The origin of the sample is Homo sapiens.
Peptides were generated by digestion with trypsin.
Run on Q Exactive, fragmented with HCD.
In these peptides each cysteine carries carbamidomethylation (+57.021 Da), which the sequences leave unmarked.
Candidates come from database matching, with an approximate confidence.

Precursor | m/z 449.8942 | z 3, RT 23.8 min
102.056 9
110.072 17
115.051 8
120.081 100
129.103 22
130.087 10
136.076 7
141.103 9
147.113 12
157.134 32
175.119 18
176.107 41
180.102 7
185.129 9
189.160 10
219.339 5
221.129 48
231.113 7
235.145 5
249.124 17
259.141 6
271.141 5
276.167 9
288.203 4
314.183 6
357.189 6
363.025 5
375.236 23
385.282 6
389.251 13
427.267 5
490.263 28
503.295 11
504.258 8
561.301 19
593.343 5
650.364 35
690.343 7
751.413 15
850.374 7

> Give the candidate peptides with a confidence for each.
ALK[+114.0429]ACEADVTR - 99%

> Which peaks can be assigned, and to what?
ion	m/z
immonium E	102.06
a2	157.13
y1	175.12
b2	185.13
y2-NH3	259.14
y2	276.17
y3	375.24
b3	427.27
y4	490.26
y5	561.30
y6	690.34
y7	850.37

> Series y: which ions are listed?
y1, y2, y3, y4, y5, y6 and y7.

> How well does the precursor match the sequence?
Error -0.4 ppm vs. calculated m/z 449.8944.